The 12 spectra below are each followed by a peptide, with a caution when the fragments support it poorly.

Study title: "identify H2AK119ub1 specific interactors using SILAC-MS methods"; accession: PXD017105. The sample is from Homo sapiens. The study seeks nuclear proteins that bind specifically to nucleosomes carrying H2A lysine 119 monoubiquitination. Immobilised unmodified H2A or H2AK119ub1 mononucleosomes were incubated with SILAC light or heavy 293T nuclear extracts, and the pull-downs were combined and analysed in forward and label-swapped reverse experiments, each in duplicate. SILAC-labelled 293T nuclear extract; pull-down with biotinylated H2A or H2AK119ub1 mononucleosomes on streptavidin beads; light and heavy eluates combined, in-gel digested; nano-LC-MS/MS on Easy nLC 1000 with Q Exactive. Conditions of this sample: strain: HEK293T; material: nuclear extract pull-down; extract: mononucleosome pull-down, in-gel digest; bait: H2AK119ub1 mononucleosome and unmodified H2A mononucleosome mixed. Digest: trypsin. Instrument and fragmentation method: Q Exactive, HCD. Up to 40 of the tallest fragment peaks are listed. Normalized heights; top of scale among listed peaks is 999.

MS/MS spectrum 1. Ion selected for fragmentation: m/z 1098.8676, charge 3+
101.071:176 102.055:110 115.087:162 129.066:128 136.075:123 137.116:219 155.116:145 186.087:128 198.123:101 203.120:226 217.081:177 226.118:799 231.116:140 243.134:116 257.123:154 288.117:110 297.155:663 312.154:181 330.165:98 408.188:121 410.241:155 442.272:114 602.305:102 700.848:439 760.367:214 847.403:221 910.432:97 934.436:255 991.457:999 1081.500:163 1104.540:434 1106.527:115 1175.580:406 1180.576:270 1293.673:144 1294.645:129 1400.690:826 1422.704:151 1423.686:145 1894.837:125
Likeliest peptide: VMSNLVEHNGVLESEAGQPQALGSSGTC[Carbamidomethyl]SSLK[Label:13C(6)15N(2)] (90%)
Calculated mass: 3293.5748 Da; Protein: Ribosomal RNA processing protein 1 homolog B (RRP1B, Q14684); Residues: 601-632; Neutral mass: 3293.581 Da
Identified fragments:
y4+: 442.272
y5+: 602.305
y7+: 760.367
y8+: 847.403
y9+: 934.436
y10+: 991.457
y11+: 1104.540
y12+: 1175.580
y14+: 1400.690
y14++: 700.848
b2+: 231.116
b8+: 910.432
b10+: 1081.500
b11+: 1180.576
b12+: 1293.673
b13+: 1422.704
y1-H2O+: 137.116
y28-NH3++: 1423.686
a2+: 203.120
int(AG): 129.066
int(GQ): 186.087
int(QP-CO): 198.123
int(ES): 217.081
int(QP): 226.118
int(LE): 243.134
int(AGQ): 257.123
int(SEA): 288.117
int(PQA): 297.155
int(LES-H2O): 312.154
int(LES): 330.165
int(PQAL): 410.241
Imm-Q: 101.071
Imm-E: 102.055

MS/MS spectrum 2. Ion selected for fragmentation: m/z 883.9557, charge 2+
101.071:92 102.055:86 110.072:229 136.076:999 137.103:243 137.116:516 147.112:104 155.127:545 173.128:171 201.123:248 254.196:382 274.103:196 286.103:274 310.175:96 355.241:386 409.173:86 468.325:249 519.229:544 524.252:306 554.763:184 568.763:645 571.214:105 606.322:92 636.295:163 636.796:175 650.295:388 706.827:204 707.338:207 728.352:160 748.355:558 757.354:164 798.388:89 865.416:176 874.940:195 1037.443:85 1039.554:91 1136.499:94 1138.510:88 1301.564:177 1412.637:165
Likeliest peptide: K[Label:13C(6)15N(2)]GSAGDGFHGDVYLTVK[Label:13C(6)15N(2)] (99%)
Calculated mass: 1765.8970 Da; Protein: DNA ligase 3 (LIG3, P49916); Residues: 292-308; Neutral mass: 1765.897 Da
Identified fragments:
y1+: 155.127
y2+: 254.196
y3+: 355.241
y4+: 468.325
y9+: 1039.554
b6+: 524.252
b8+: 728.352
b9+: 865.416
b11+: 1037.443
b11++: 519.229
b12+: 1136.499
b12++: 568.763
b13++: 650.295
b14++: 706.827
b15++: 757.354
y1-H2O+: 137.116
b15-H2O++: 748.355
b16-NH3++: 798.388
p-H2O++: 874.940
int(TV-CO): 173.128
int(TV): 201.123
Imm-H: 110.072
Imm-Y: 136.076

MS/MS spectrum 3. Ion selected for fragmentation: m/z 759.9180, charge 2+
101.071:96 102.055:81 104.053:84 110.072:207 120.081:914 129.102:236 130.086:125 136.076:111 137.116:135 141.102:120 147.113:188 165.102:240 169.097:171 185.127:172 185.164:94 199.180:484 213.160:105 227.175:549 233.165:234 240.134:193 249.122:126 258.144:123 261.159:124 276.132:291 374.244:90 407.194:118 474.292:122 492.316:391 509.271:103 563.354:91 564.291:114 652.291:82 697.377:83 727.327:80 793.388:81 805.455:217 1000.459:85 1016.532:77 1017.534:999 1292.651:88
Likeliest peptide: LLFQPDQNAPPIR[Label:13C(6)15N(4)] (99%)
Calculated mass: 1517.8230 Da; Protein: Kinesin-like protein KIF23 (KIF23, Q02241); Residues: 794-806; Neutral mass: 1517.821 Da
Identified fragments:
y1+: 185.127
y4+: 492.316
y5+: 563.354
y7+: 805.455
y9+: 1017.534
y9++: 509.271
y11+: 1292.651
b2+: 227.175
b3+: 374.244
y10-H2O++: 564.291
a2+: 199.180
int(AP-CO): 141.102
int(AP): 169.097
int(LF-CO): 233.165
int(LF): 261.159
int(FQ): 276.132
Imm-Q: 101.071
Imm-F: 120.081

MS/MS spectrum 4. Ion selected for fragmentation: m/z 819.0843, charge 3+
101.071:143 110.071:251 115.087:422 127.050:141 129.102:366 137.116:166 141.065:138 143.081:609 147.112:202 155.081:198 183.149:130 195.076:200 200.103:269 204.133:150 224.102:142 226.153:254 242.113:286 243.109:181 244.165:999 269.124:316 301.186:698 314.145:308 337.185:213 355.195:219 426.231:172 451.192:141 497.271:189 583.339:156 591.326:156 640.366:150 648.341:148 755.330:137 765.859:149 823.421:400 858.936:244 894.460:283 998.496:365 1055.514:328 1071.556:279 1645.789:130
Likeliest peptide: AAGNPGSLAAPIDH[Carbamidomethyl]KPC[Carbamidomethyl]SAPLEPK (15%); else AAGNPGSLAAPID[Carbamidomethyl]HKPC[Carbamidomethyl]SAPLEPK (10%); else AAGNPGSLAAPIDHK[Carbamidomethyl]PC[Carbamidomethyl]SAPLEPK (5%)
These differ only in where the modification sits.
Neutral mass: 2454.231 Da
Identified fragments under the best match:
y1+: 147.112
y2+: 244.165
y5+: 583.339
y9+: 998.496
y14++: 823.421
y15++: 858.936
y16++: 894.460
y20++: 1071.556
b2+: 143.081
b3+: 200.103
b4+: 314.145
y1-H2O+: 129.102
y2-H2O+: 226.153
y3-H2O+: 355.195
b6-NH3+: 451.192
a2+: 115.087
int(PG): 155.081
int(PGS-H2O): 224.102
int(PGS): 242.113
int(AGN): 243.109
int(GNP): 269.124
int(PGSLA): 426.231
int(PGSLAA): 497.271
int(PIDH[Carbamidomethyl]K): 648.341
Imm-H: 110.071

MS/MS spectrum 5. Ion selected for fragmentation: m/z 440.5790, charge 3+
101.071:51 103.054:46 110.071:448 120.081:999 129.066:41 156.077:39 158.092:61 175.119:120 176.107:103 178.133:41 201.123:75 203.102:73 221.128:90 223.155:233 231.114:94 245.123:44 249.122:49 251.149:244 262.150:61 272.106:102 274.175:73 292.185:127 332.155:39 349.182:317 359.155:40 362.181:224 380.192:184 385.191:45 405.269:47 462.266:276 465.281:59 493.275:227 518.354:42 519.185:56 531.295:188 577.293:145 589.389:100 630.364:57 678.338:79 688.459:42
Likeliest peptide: TEQC[Carbamidomethyl]LVALLHK[Label:13C(6)15N(2)] (95%)
Calculated mass: 1318.7159 Da; Protein: Tyrosine-protein kinase BAZ1B (BAZ1B, Q9UIG0); Residues: 1432-1442; Neutral mass: 1318.715 Da
Identified fragments:
y2+: 292.185
y3+: 405.269
y4+: 518.354
y5+: 589.389
y6+: 688.459
b3+: 359.155
b4+: 519.185
y2-H2O+: 274.175
a2+: 203.102
Imm-Q: 101.071
Imm-H: 110.071

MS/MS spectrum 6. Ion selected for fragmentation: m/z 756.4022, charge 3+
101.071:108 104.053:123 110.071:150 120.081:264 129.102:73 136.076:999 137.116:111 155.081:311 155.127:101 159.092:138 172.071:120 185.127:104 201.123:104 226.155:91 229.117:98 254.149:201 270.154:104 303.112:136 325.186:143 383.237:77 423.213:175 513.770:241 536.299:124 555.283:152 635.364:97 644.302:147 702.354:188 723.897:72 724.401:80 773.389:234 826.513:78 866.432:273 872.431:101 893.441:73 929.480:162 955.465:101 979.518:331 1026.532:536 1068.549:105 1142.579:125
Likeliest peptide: WVHIVC[Carbamidomethyl]ALYVPGVAFGDIDK[Label:13C(6)15N(2)] (90%)
Calculated mass: 2266.1700 Da; Protein: PHD finger protein 14 (PHF14, O94880); Residues: 403-422; Neutral mass: 2266.185 Da
Identified fragments:
y1+: 155.127
y2+: 270.154
y3+: 383.237
y5+: 555.283
y6+: 702.354
y7+: 773.389
y9+: 929.480
y10+: 1026.532
y10++: 513.770
b3+: 423.213
b4+: 536.299
b5+: 635.364
b7+: 866.432
b8+: 979.518
b9+: 1142.579
y1-H2O+: 137.116
int(PG): 155.081
int(AL): 185.127
int(DI-CO): 201.123
int(DI): 229.117
int(VPG): 254.149
int(PGVA): 325.186
Imm-H: 110.071
Imm-F: 120.081
Imm-Y: 136.076
Imm-W: 159.092

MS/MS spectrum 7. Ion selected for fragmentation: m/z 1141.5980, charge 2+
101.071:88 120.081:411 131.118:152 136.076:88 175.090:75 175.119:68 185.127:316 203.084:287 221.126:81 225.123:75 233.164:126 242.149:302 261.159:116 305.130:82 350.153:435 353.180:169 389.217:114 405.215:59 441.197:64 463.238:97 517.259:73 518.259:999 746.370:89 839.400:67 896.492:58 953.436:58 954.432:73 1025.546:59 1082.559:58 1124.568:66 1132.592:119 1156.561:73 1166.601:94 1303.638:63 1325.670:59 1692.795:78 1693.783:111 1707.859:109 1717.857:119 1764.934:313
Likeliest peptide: AR[Label:13C(6)15N(4)]DSLIQSLATQLELDGFER[Label:13C(6)15N(4)] (60%)
Neutral mass: 2281.181 Da
Identified fragments:
y1+: 185.127
y4+: 518.259
y6+: 746.370
b3+: 353.180
b16+: 1764.934
b2-NH3+: 221.126
p-H2O++: 1132.592
int(IQ): 242.149
Imm-Q: 101.071
Imm-F: 120.081

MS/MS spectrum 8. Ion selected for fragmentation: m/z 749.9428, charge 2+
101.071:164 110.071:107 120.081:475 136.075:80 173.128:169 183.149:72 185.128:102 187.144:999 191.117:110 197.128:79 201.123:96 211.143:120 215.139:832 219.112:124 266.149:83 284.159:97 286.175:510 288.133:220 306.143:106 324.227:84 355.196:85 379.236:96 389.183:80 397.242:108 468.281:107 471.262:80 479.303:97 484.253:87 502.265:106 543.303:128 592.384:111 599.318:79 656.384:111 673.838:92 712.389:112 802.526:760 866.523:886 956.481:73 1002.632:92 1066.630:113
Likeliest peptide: TLAFSIPILM[Oxidation]QLK[Label:13C(6)15N(2)] (99%)
Calculated mass: 1497.8720 Da; Protein: Probable ATP-dependent RNA helicase DDX52 (DDX52, Q9Y2R4); Residues: 216-228; Neutral mass: 1497.871 Da
Identified fragments:
y4+: 543.303
y5+: 656.384
y7+: 866.523
y9+: 1066.630
b2+: 215.139
b3+: 286.175
y4-CH4SO+: 479.303
y5-CH4SO+: 592.384
y7-CH4SO+: 802.526
b2-H2O+: 197.128
b5-H2O+: 502.265
a2+: 187.144
int(SI-CO): 173.128
int(IP-CO): 183.149
int(LA): 185.128
int(AF-CO): 191.117
int(SI): 201.123
int(IP): 211.143
int(AF): 219.112
int(AFS-H2O): 288.133
int(AFS): 306.143
int(IPI): 324.227
int(LM[Oxidation]Q): 389.183
int(PILM[Oxidation]): 471.262
int(PILM[Oxidation]Q): 599.318
Imm-Q: 101.071
Imm-F: 120.081

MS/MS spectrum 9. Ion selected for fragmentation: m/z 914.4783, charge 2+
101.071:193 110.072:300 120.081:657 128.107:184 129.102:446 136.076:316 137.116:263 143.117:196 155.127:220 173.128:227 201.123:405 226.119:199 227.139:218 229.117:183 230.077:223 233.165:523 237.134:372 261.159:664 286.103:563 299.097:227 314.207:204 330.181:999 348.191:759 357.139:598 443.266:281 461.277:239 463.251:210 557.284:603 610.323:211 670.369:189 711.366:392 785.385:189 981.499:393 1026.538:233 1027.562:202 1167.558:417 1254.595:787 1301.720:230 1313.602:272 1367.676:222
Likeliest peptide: IFSLLSGEGNVTFNGHK[Label:13C(6)15N(2)] (99%)
Calculated mass: 1826.9406 Da; Protein: WD repeat-containing protein 3 (WDR3, Q9UNX4); Residues: 91-107; Neutral mass: 1826.942 Da
Identified fragments:
y1+: 155.127
y4+: 463.251
y5+: 610.323
y6+: 711.366
y9+: 981.499
y11+: 1167.558
y12+: 1254.595
y13+: 1367.676
b2+: 261.159
b3+: 348.191
b4+: 461.277
y1-H2O+: 137.116
b3-H2O+: 330.181
b4-H2O+: 443.266
a2+: 233.165
int(SL-CO): 173.128
int(SL): 201.123
int(SLL): 314.207
Imm-H: 110.072
Imm-F: 120.081

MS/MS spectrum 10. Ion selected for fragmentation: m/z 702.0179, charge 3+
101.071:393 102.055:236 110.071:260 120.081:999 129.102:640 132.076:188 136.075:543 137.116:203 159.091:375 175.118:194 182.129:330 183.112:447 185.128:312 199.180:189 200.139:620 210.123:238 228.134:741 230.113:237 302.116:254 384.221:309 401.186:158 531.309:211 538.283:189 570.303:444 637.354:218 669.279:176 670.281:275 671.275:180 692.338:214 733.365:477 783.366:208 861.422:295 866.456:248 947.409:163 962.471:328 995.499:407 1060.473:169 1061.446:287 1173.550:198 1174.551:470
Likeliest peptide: IR[Label:13C(6)15N(4)]EEVTQEFTQYWAQR[Label:13C(6)15N(4)] (99%)
Calculated mass: 2103.0288 Da; Protein: Kinesin-like protein KIF20B (KIF20B, Q96Q89); Residues: 601-616; Neutral mass: 2103.032 Da
Identified fragments:
y1+: 185.128
y3+: 384.221
y4+: 570.303
y5+: 733.365
y6+: 861.422
y7+: 962.471
b4+: 538.283
b5+: 637.354
b7+: 866.456
b8+: 995.499
Imm-Q: 101.071
Imm-E: 102.055
Imm-F: 120.081
Imm-Y: 136.075
Imm-W: 159.091

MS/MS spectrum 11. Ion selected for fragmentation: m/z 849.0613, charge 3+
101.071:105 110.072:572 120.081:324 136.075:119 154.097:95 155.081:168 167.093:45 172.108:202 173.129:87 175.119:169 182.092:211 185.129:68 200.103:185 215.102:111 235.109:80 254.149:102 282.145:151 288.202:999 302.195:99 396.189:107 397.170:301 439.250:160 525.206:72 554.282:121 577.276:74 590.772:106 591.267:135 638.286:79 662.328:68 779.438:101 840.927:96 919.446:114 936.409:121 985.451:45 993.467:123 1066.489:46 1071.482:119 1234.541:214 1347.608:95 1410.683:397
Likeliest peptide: QAVDFLSNEGHIYSTVDDDHFK[Label:13C(6)15N(2)] (90%)
Calculated mass: 2544.1648 Da; Protein: Replication protein A 32 kDa subunit (RPA2, P15927); Residues: 244-265; Neutral mass: 2544.162 Da
Identified fragments:
y2+: 302.195
y3+: 439.250
y4+: 554.282
y9+: 1071.482
y10+: 1234.541
y11+: 1347.608
y16++: 936.409
y18++: 1066.489
b2+: 200.103
b2-H2O+: 182.092
b3-NH3+: 282.145
b4-H2O+: 396.189
b4-NH3+: 397.170
b11-H2O++: 590.772
b11-NH3++: 591.267
a1+: 101.071
a2+: 172.108
int(VD): 215.102
Imm-H: 110.072
Imm-F: 120.081
Imm-Y: 136.075

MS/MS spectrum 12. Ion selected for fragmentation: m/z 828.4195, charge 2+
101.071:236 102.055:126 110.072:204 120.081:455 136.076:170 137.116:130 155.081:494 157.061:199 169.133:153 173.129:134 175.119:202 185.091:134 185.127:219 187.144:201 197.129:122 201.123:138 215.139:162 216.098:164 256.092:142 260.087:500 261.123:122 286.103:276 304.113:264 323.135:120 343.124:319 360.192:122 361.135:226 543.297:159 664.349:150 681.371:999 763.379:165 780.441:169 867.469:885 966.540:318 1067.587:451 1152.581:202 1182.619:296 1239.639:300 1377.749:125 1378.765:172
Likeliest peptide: SD[Carbamidomethyl]TIDTVSVPYVFR (55%); else [Carbamidomethyl]-SDTIDTVSVPYVFR (15%)
These differ only in where the modification sits.
Neutral mass: 1654.824 Da
Identified fragments under the best match:
y1+: 175.119
y5+: 681.371
y6+: 780.441
y7+: 867.469
y8+: 966.540
y9+: 1067.587
y10+: 1182.619
b2+: 260.087
b3+: 361.135
y5-NH3+: 664.349
b3-H2O+: 343.124
int(VP-CO): 169.133
int(TV-CO): 173.129
int(TI-CO): 187.144
int(VP): 197.129
int(TV): 201.123
int(TI): 215.139
int(PY): 261.123
int(VPY): 360.192
Imm-F: 120.081
Imm-Y: 136.076